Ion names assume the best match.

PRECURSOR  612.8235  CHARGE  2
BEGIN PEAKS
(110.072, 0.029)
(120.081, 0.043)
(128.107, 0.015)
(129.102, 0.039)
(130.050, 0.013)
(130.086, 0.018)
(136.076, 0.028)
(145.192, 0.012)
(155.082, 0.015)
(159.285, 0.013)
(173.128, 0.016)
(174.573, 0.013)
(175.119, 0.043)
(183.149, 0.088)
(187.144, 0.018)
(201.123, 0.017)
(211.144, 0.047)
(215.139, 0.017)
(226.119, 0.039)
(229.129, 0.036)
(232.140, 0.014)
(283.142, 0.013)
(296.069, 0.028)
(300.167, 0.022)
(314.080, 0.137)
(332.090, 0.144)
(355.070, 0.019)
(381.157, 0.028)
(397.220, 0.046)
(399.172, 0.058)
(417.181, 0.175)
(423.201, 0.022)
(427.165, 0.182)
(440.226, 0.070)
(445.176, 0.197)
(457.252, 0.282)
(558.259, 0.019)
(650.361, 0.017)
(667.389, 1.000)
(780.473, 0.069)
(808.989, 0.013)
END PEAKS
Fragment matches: 175.119 [y1 +R], 232.140 [y2 +G], 457.252 [y5 +PGA], 667.389 [y7 +PI], 780.473 [y8 +L], 332.090 [b3 +C[+39.9949]ST], 445.176 [b4 +L], 558.259 [b5 +L], 440.226 [y5-NH3], 650.361 [y7-NH3], 314.080 [b3-H2O], 427.165 [b4-H2O], 417.181 [a4], 155.082 [internal-PG], 183.149 [internal-LP-CO], 187.144 [internal-TL-CO], 211.144 [internal-LP], 215.139 [internal-TL], 226.119 [internal-PGA], 283.142 [internal-PGAG]
Suggested sequence: C[+39.9949]STLLPIPGAGR (confidence 0.70)

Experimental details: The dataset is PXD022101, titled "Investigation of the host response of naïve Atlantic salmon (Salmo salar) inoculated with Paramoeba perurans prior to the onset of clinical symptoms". The sample was obtained from Salmo salar. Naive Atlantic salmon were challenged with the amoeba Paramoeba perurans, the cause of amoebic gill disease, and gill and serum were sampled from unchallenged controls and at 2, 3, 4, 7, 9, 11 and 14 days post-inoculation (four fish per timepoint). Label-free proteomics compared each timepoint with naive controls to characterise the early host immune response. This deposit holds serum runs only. Sample conditions: material: blood serum. Peptides were produced with trypsin as the protease. The measurements used Q Exactive as the mass spectrometer and HCD for fragmentation.